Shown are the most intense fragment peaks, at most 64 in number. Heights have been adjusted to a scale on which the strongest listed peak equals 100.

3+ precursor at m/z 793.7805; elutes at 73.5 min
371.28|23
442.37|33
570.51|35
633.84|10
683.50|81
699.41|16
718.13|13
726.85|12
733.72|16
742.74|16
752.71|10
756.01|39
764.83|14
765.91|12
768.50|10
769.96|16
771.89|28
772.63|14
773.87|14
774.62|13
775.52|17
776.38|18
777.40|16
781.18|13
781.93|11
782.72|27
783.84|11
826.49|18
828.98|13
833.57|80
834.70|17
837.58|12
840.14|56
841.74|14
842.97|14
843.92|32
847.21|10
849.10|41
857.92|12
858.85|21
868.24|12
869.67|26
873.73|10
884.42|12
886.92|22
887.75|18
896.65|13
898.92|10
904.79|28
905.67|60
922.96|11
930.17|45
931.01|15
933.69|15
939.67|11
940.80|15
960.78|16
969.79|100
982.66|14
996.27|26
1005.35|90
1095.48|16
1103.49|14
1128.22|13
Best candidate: AELPSREGLLSMLLSVLQAPVR
Chance of being right: 99%
Chemical formula: C105H183N29O31S; Error: -6.7 ppm; Matched intensity: 41%; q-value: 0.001; Source protein: Large ribosomal subunit protein uL10 (rplJ, P42923); Protein positions: 127-148
Fragment ions:
371.28|23 y3
442.37|33 y4
570.51|35 y5
633.84|10 unknown
683.50|81 y6
699.41|16 b13²⁺
718.13|13 unknown
726.85|12 unknown
733.72|16 unknown
742.74|16 unknown
752.71|10 unknown
756.01|39 b14²⁺
764.83|14 unknown
765.91|12 unknown
768.50|10 unknown
769.96|16 unknown
771.89|28 unknown
772.63|14 unknown
773.87|14 unknown
774.62|13 unknown
775.52|17 unknown
776.38|18 unknown
777.40|16 unknown
781.18|13 unknown
781.93|11 unknown
782.72|27 y7
783.84|11 y7+i
826.49|18 unknown
828.98|13 unknown
833.57|80 unknown
834.70|17 unknown
837.58|12 unknown
840.14|56 unknown
841.74|14 unknown
842.97|14 unknown
843.92|32 unknown
847.21|10 unknown
849.10|41 b16²⁺
857.92|12 unknown
858.85|21 unknown
868.24|12 unknown
869.67|26 y8
873.73|10 unknown
884.42|12 unknown
886.92|22 unknown
887.75|18 unknown
896.65|13 unknown
898.92|10 unknown
904.79|28 unknown
905.67|60 b17²⁺
922.96|11 unknown
930.17|45 unknown
931.01|15 unknown
933.69|15 unknown
939.67|11 unknown
940.80|15 unknown
960.78|16 unknown
969.79|100 b18²⁺
982.66|14 y9
996.27|26 unknown
1005.35|90 b19²⁺
1095.48|16 unknown
1103.49|14 b21²⁺
1128.22|13 unknown

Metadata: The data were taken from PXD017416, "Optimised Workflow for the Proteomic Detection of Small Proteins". The sample originates from Bacillus subtilis subsp. subtilis str. 168. Sample conditions: strain: 168 trp+; material: cells (intracellular proteins); extract: Arg-C digest; method: LTQ Orbitrap Elite, CID. Which fragmentation method? CID. Fragment tolerance: 0.5 m/z.